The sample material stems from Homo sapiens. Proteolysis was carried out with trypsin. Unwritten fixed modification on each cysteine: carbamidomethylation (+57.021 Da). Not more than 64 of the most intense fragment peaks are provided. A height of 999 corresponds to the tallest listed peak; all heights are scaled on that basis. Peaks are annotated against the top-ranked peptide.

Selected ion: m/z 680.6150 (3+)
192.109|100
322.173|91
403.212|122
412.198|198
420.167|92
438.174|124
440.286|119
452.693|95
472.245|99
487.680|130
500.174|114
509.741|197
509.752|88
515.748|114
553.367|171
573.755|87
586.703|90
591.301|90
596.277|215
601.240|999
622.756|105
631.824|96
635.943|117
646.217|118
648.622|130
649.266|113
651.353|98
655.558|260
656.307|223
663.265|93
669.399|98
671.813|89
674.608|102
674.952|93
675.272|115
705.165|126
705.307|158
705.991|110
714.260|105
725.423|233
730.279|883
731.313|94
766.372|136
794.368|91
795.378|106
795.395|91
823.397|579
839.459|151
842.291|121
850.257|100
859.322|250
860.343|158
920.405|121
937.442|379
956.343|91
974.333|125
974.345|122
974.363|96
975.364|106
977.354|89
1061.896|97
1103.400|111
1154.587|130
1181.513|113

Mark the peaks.
412.198 → y7²⁺
420.167 → b4-H2O
438.174 → b4
440.286 → y4-H3PO4
487.680 → b8²⁺
553.367 → y5-H3PO4
601.240 → b5
651.353 → y5
674.608 → precursor-H2O³⁺
725.423 → y7-H3PO4
730.279 → b6
766.372 → y6
823.397 → y7
839.459 → y8-H3PO4
842.291 → b14²⁺
859.322 → b7
920.405 → y8-NH3
937.442 → y8
956.343 → b8-H2O
974.345 → b8
1103.400 → b9
1181.513 → y10

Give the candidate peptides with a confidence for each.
{"DHANYEEDENGDIT(+79.97)PIK": "secure"}

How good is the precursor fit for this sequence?
m/z calculated: 680.6125. Resulting error: +3.7 ppm.